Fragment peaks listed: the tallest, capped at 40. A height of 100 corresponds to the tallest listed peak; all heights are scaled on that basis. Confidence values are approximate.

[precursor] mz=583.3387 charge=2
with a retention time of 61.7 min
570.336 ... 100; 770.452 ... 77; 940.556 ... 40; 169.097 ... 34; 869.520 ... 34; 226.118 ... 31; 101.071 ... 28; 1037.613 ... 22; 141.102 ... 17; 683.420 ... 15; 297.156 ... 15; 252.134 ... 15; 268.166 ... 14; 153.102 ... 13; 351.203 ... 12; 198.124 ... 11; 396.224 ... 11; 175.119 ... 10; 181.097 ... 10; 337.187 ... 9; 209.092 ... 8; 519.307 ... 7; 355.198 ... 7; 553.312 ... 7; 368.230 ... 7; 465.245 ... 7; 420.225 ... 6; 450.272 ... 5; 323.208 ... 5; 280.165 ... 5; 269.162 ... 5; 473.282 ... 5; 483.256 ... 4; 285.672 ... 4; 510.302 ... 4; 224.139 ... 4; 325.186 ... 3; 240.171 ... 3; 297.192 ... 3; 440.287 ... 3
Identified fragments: 101.071 -> a1, 141.102 -> int(PA-CO), 169.097 -> int(PA), 175.119 -> y1, 198.124 -> a2, 226.118 -> b2, 268.166 -> int(PAV), 269.162 -> a3, 285.672 -> y6++, 297.156 -> b3, 325.186 -> int(PGAV), 355.198 -> int(PAVS), 368.230 -> a4, 396.224 -> b4, 465.245 -> b5-H2O, 473.282 -> y5, 483.256 -> b5, 510.302 -> y11-H2O++, 519.307 -> y11++, 553.312 -> y6-NH3, 570.336 -> y6, 683.420 -> y7, 770.452 -> y8, 869.520 -> y9, 940.556 -> y10, 1037.613 -> y11
Hits:
1. (cam)-APAVSLPGAVAR, favoured, 80%
2. none of these, outside chance, 20%

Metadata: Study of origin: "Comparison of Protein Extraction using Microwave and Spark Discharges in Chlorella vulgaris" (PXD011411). Taxonomy: Chlorella vulgaris. The protein sample was treated with trypsin for digestion. These are HCD spectra acquired on Q Exactive.